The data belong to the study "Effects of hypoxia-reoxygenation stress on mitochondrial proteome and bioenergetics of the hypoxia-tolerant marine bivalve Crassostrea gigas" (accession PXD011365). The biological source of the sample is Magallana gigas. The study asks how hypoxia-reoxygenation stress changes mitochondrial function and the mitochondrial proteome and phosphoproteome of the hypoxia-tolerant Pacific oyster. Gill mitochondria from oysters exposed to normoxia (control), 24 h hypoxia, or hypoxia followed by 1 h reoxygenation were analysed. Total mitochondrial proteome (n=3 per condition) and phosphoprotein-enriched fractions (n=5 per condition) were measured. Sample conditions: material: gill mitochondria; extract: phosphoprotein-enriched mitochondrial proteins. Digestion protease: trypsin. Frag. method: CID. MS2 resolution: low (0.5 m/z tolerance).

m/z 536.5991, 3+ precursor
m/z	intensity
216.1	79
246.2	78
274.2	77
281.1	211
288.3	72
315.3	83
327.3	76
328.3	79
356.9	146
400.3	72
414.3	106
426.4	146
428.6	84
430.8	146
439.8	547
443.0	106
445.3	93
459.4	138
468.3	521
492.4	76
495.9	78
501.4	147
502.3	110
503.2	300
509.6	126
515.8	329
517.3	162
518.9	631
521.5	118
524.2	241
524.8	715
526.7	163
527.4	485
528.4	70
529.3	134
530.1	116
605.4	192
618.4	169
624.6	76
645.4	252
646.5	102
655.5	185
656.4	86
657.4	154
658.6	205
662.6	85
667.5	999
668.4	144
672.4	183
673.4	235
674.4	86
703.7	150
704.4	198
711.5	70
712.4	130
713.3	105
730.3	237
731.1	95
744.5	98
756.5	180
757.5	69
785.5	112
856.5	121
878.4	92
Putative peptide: C(+57.02)IINATGPYTDNIR
Conf.: 0.99
Modifications: carbamidomethylation on C1
Theoretical neutral mass: 1606.7773 Da
Precursor error: -1.2 ppm
Bonds covered: 8 of 13
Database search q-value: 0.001
Measured neutral mass: 1606.775 Da
Order taken from the database: C1-I2, I3-A5, D11-N12, I13-R14
What each peak is: 518.9 y9²⁺; 439.8 y7²⁺; 468.3 y8²⁺; 645.4 a6; 673.4 b6; 618.4 y5; 517.3 y4; 356.9 b7-H2O²⁺; 712.4 b7-H2O; 414.3 b8²⁺; 878.4 y7; 674.4 b6+i; 246.2 a2; 495.9 b9²⁺; 274.2 b2; 288.3 y2